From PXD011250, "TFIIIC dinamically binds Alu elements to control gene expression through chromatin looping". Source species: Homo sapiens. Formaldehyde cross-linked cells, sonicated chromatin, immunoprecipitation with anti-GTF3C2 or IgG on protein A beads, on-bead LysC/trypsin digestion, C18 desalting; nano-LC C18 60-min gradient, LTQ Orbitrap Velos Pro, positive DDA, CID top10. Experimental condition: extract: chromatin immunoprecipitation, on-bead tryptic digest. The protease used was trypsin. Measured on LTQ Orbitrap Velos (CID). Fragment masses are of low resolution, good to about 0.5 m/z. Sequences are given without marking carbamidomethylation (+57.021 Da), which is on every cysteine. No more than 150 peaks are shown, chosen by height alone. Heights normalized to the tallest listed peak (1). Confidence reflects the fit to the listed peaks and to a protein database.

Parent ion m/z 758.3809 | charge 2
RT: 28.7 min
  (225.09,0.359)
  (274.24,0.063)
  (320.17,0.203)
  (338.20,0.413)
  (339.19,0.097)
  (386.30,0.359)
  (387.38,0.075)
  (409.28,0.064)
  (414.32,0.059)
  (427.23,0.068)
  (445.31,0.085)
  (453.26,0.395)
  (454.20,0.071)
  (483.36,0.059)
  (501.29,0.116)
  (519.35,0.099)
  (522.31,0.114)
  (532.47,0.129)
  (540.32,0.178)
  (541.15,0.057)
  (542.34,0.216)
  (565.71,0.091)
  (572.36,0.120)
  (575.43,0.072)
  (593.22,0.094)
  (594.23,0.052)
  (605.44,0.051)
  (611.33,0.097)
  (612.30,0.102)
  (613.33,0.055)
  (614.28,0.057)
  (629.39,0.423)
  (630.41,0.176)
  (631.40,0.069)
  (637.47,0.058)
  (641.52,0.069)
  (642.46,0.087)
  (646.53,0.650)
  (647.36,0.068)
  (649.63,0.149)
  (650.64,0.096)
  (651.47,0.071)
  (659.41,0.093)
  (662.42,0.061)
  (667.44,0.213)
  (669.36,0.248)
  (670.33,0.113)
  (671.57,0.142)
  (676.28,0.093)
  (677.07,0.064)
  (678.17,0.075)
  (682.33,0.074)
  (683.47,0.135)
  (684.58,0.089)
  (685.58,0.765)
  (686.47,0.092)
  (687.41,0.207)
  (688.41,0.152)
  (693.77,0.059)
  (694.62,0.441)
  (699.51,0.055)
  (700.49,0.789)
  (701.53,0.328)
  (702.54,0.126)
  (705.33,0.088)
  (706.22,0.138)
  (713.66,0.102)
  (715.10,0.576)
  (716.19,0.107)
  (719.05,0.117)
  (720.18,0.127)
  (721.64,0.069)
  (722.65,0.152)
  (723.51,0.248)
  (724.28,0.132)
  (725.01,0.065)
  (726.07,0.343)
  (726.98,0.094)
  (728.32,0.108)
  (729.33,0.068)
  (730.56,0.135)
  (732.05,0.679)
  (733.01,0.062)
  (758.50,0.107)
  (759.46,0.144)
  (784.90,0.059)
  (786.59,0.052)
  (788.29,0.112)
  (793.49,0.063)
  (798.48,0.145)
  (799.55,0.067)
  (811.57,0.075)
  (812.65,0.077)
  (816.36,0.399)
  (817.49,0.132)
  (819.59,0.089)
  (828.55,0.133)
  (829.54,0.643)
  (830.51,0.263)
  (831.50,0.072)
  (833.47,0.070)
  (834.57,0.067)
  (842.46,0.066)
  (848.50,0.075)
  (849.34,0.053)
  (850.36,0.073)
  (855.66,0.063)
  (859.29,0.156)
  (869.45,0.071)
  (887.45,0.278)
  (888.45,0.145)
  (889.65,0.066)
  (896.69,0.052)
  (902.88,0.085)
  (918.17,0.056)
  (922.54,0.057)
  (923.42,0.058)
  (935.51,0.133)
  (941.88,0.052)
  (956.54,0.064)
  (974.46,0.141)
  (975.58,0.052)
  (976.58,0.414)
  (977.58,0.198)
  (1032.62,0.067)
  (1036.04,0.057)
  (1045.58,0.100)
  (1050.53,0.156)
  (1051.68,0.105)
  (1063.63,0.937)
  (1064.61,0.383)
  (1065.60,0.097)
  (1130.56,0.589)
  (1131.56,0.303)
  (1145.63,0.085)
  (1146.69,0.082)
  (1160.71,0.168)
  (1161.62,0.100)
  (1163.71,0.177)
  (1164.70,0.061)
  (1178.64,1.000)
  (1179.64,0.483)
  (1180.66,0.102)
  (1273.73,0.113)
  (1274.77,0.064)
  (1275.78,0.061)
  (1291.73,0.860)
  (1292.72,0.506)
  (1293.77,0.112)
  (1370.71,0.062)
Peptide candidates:
1. SHLDSFEASRPAAK (confidence 99%)
Mods: none | Cleavages seen: 11 of 13 | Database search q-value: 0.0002 | Order taken from the database: P11-A13
Fragment annotation: 386.30 y4, 542.34 y5, 629.39 y6, 700.49 y7, 829.54 y8, 976.58 y9, 1063.63 y10, 532.47 y10^2, 1178.64 y11, 1291.73 y12, 646.53 y12^2, 715.10 y13^2, 225.09 b2, 338.20 b3, 453.26 b4, 540.32 b5, 687.41 b6, 816.36 b7, 887.45 b8, 974.46 b9, 1130.56 b10, 685.58 b13^2, 683.47 y7-NH3, 811.57 y8-H2O, 1045.58 y10-H2O, 1273.73 y12-H2O, 320.17 b3-H2O, 522.31 b5-H2O, 669.36 b6-H2O, 798.48 b7-H2O, 869.45 b8-H2O, 956.54 b9-H2O, 659.41 a6, 387.38 y4 iso1, 454.20 b4 iso1, 541.15 b5 iso1, 630.41 y6 iso1, 670.33 b6-H2O iso1, 701.53 y7 iso1, 799.55 b7-H2O iso1, 817.49 b7 iso1, 830.51 y8 iso1, 888.45 b8 iso1, 975.58 b9 iso1, 977.58 y9 iso1, 1064.61 y10 iso1, 1131.56 b10 iso1, 1179.64 y11 iso1, 1292.72 y12 iso1